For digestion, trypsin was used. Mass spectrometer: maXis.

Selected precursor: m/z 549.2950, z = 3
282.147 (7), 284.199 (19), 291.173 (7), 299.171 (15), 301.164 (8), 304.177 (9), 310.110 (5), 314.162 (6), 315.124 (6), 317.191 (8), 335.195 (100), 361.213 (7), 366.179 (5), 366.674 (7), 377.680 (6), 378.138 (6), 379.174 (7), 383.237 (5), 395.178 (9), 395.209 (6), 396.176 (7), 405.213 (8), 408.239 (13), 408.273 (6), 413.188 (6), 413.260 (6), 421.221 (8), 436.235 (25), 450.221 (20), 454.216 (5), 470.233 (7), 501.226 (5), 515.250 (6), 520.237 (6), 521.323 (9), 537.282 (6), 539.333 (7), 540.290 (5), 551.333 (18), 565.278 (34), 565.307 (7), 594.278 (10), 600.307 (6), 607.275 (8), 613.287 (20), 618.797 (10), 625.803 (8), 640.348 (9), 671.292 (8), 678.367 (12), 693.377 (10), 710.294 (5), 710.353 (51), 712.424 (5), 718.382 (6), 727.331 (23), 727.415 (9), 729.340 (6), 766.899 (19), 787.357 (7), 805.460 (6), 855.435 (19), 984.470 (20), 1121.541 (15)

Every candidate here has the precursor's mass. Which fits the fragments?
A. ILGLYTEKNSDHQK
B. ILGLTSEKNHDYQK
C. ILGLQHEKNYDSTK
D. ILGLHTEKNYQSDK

Best fit: C

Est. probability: 0.99
Fragment annotation: 335.195 y3+, 710.353 y12++, 436.235 int(GLQH), 727.331 y6+, 984.470 y8+, 613.287 y5+, 450.221 y4+, 284.199 b3+, 855.435 y7+, 766.899 y13++, 299.171 int(GLQ), 1121.541 y9+, 395.209 int(HEK)